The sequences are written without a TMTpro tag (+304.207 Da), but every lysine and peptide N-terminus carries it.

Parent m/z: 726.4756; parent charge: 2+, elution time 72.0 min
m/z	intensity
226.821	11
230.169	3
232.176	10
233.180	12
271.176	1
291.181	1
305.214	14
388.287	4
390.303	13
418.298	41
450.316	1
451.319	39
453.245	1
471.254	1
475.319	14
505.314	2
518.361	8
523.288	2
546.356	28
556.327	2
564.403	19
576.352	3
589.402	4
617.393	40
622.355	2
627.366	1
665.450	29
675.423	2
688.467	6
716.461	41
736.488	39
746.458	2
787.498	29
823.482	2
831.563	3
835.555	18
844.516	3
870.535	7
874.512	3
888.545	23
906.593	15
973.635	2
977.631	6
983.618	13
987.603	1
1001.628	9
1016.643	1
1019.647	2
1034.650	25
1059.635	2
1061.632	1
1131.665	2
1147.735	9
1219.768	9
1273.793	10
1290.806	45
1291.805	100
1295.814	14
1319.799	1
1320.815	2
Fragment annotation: 451.319 is y1+, 564.403 is y2+, 665.450 is y3+, 736.488 is y4+, 835.555 is y5+, 906.593 is y6+, 977.631 is y7+, 1034.650 is y8+, 418.298 is b1+, 475.319 is b2+, 546.356 is b3+, 617.393 is b4+, 716.461 is b5+, 787.498 is b6+, 888.545 is b7+, 1001.628 is b8+, 1016.643 is y8-H2O+, 870.535 is b7-H2O+, 983.618 is b8-H2O+, 390.303 is a1+, 518.361 is a3+, 589.402 is a4+, 688.467 is a5+, 973.635 is a8+, 305.214 is cleaved tag
Peptide candidates:
* LGAAVATLK - 0.99
Mods: only the fixed ones
Explained intensity: 64%
Precursor neutral mass: 1450.937 Da
Stretches of unproven order: none

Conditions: Peptides were produced with trypsin as the protease. MS used: Orbitrap Fusion Lumos.